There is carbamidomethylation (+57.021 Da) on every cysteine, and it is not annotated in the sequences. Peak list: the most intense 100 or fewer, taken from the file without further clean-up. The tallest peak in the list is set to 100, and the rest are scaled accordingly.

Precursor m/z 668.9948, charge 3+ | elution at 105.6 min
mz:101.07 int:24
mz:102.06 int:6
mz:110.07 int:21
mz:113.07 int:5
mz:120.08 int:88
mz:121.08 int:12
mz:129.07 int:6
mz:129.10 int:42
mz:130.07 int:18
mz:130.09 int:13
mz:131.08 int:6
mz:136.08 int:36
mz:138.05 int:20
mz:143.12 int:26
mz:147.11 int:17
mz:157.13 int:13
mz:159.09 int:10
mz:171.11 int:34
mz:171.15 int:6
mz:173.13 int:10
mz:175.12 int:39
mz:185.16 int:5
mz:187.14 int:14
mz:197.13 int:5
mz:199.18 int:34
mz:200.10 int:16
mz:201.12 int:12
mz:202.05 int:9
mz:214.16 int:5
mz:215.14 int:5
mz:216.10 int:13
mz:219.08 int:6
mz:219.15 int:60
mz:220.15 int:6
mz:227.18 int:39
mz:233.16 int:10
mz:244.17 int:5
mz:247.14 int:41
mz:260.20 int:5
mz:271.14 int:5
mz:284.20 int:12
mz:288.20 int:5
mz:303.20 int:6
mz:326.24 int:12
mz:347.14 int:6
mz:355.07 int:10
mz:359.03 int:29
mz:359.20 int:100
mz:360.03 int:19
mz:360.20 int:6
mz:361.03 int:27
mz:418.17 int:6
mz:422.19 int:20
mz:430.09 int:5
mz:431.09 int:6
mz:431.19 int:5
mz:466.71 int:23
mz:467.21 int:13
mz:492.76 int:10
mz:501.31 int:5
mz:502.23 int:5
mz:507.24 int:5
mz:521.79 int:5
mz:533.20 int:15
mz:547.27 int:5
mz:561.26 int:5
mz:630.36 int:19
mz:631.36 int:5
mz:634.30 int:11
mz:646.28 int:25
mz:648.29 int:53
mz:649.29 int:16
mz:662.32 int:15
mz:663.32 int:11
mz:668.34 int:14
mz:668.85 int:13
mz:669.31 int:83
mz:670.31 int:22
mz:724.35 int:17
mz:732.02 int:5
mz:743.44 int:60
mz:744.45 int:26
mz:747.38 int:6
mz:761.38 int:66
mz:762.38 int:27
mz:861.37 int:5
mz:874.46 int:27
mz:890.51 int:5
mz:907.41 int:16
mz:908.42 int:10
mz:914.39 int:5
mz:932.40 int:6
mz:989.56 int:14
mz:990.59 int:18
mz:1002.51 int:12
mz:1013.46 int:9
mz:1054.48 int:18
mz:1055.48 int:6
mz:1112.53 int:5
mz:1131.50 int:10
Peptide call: AM[Oxidation]QADISQAAQILSSDPSR, 99%
PTMs: oxidation on M2; Formula: C81H137N25O32S; Intensity explained: 25%; Bond coverage: 13 of 18; Observed mass: 2003.963 Da; Residues whose order the peaks leave open: A1-M2, S7-Q8, A10-Q11, S15-D16, P17-S18
Peaks accounted for: 101.07 = Q immonium; 175.12 = y_1; 219.08 = b_2; 271.14 = QAA internal; 347.14 = b_3; 359.20 = y_3; 360.20 = y_3 M+1; 418.17 = b_4; 492.76 = y_9-H2O++; 533.20 = b_5; 561.26 = y_5; 646.28 = b_6; 648.29 = y_6; 649.29 = y_6 M+1; 761.38 = y_7; 762.38 = y_7 M+1; 861.37 = b_8; 874.46 = y_8; 914.39 = b_9-H2O; 932.40 = b_9

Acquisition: Derived from Homo sapiens. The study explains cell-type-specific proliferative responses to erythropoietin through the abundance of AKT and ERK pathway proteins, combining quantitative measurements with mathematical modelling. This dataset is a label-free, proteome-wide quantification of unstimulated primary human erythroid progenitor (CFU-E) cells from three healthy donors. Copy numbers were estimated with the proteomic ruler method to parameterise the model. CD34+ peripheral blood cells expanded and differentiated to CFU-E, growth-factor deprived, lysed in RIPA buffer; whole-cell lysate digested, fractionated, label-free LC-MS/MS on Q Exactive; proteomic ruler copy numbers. Proteolytic enzyme: trypsin. Fragmentation technique: HCD.